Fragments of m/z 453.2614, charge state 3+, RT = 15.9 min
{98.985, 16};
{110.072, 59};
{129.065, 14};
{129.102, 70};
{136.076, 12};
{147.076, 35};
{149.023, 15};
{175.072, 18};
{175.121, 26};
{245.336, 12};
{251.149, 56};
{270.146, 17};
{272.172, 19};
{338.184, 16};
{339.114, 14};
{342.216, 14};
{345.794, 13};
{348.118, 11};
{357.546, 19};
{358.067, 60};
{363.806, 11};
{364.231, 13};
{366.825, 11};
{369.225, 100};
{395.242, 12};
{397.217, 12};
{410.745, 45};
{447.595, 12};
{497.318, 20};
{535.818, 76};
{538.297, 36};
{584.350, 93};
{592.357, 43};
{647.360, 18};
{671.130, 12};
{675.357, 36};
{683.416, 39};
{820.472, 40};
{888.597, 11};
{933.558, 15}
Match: SSLHLHVSKPPR
Probability correct: 99%
Next best: none
PTMs: none
Elemental formula: C60H100N20O16
Calculated monoisotopic mass: 1356.7626 Da
Share of listed intensity explained: 74%
Cleavages seen: 10 of 11
Precursor neutral mass: 1356.762 Da
Peak annotations: 369.23 y3, 584.35 y5, 535.82 y9++, 110.07 Imm-H, 251.15 int(LH), 410.75 y7++, 592.36 y10++, 820.47 y7, 683.42 y6, 675.36 b6, 538.30 b5, 147.08 a2, 175.12 y1, 497.32 y4, 272.17 y2, 357.55 y9+++, 647.36 a6, 175.07 b2, 270.15 b3-H2O, 338.18 b6++, 933.56 y8, 342.22 y6++, 447.60 p-NH3+++, 395.24 y10+++

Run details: The origin of the sample is Homo sapiens. Sample details: run type: fraction series; strain: Hep3B; material: cells; health: hepatocellular carcinoma; method: Q Exactive, data-dependent LC-MS/MS; fraction: fraction 9. Fragmented using HCD.